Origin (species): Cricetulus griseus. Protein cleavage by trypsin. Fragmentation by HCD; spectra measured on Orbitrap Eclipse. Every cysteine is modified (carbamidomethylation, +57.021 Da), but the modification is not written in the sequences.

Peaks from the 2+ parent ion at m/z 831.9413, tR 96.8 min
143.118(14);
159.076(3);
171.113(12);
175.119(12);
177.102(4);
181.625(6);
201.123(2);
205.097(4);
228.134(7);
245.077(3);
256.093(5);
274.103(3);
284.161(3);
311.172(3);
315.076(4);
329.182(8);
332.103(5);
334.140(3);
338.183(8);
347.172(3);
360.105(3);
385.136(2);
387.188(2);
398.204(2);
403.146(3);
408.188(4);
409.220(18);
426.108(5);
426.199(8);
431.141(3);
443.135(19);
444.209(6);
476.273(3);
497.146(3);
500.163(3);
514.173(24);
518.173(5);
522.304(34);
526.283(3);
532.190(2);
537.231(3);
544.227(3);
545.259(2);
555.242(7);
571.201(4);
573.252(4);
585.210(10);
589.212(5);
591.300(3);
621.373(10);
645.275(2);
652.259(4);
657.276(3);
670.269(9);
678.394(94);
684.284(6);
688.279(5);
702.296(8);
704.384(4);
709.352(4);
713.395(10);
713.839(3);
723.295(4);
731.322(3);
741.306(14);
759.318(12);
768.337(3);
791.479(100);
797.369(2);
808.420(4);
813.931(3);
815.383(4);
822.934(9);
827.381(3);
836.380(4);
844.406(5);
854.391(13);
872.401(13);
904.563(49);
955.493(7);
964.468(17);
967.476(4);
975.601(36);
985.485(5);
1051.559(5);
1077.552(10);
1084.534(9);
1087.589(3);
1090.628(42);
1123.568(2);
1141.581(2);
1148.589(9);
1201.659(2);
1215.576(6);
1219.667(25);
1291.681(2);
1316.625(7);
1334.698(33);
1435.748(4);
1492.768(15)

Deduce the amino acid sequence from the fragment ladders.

The precursor ion at m/z 831.9413 carries charge 2+, so its neutral mass is 1661.868 Da.

y ladder as read from the C-terminus, with water plus a proton (19.018) as the base:
y1 175.119: +156.101 = R
y2 338.183: +163.064 = Y
y3 409.220: +71.037 = A
y4 522.304: +113.084 = L/I
y5 621.373: +99.069 = V
y6 678.394: +57.021 = G
y7 791.479: +113.085 = L/I
y8 904.563: +113.084 = L/I
y9 975.601: +71.038 = A
y10 1090.628: +115.027 = D
y11 1219.667: +129.039 = E
y12 1334.698: +115.031 = D
y13 1435.748: +101.050 = T
y14 1492.768: +57.020 = G
MH+ - last y ion: 170.11 = a mass that would fit A + V, or G + L/I

b ladder, read from the N-terminal end, beginning with a proton (1.007):
b2 171.113: +170.106 = a mass that would fit A + V, or G + L/I
b3 228.134: +57.021 = G
b4 329.182: +101.048 = T
b5 444.209: +115.027 = D
b6 573.252: +129.043 = E
b7 688.279: +115.027 = D
b8 759.318: +71.039 = A
b9 872.401: +113.083 = L/I
b10 985.485: +113.084 = L/I
b? 1141.581: +156.096 = a mass that would fit R, or G + V

Together the steps give [gap 170.106]GTDEDALLGVLAYR, with each open stretch written as its mass. Each L may be isoleucine.

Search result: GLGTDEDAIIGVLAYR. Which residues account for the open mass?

The gap of 170.106 is GL, calculated 170.106.
Total: 1661.862 Da calculated, 1661.868 Da from the precursor.

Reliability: 99%
Identified fragments: 143.118 a2, 159.076 internal-GT, 171.113 b2, 175.119 y1, 228.134 b3, 245.077 internal-DE, 256.093 internal-GTD-H2O, 274.103 internal-GTD, 311.172 b4-H2O, 329.182 b4, 338.183 y2, 360.105 internal-DED, 387.188 internal-LGTD, 403.146 internal-GTDE, 409.220 y3, 426.199 b5-H2O, 431.141 internal-DEDA, 444.209 b5, 522.304 y4, 545.259 a6, 555.242 b6-H2O, 573.252 b6, 621.373 y5, 670.269 b7-H2O, 678.394 y6, 688.279 b7, 731.322 a8, 741.306 b8-H2O, 759.318 b8, 791.479 y7, 822.934 prec-H2O++, 844.406 a9, 854.391 b9-H2O, 872.401 b9, 904.563 y8, 967.476 b10-H2O, 975.601 y9, 985.485 b10, 1090.628 y10, 1123.568 b12-H2O, 1141.581 b12, 1201.659 y11-H2O, 1219.667 y11, 1334.698 y12, 1435.748 y13, 1492.768 y14